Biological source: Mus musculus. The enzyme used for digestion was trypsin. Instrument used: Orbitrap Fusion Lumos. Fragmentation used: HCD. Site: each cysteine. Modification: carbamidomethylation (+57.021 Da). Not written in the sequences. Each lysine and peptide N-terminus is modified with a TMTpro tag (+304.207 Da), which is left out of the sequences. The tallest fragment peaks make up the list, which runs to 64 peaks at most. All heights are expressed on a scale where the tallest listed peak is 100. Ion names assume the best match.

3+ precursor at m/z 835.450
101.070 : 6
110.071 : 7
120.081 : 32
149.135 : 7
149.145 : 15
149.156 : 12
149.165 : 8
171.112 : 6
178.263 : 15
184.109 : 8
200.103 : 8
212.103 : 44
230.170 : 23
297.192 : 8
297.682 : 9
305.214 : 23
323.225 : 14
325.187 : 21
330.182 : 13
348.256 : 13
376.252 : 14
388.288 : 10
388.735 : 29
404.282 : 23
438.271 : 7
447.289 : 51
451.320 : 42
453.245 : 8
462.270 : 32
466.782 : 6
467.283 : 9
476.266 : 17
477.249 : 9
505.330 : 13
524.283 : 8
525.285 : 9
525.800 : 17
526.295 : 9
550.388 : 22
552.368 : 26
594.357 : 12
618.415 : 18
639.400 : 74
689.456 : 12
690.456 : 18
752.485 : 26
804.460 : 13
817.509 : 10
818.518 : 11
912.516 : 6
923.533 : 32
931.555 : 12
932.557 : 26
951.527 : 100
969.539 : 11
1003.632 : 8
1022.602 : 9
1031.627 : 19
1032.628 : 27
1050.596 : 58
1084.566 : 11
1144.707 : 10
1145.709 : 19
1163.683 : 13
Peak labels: 451.320: y1 +K; 552.368: y2 +T; 639.400: y3 +S; 752.485: y4 +I; 912.516: y5 +C; 969.539: y6 +G; 1084.566: y7 +D; 376.252: b1 +A; 447.289: b2 +A; 594.357: b3 +F; 804.460: b5 +D[-18.0106]I; 951.527: b6 +F; 1050.596: b7 +V; 1163.683: b8 +L; 476.266: y6-18^2; 348.256: a1; 923.533: a6; 1022.602: a7; 171.112: int(LG); 120.081: immonium F; 305.214: whole tag
Putative IDs:
  AAFD[-18.0106]IFVLGAEDGCISTK 90%
Chemical formula: C101[13C]14H180N22[15N]4O33S
Calculated mass: 2503.3278 Da
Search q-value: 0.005
Taxon: Mus musculus
Measured neutral mass: 2503.328 Da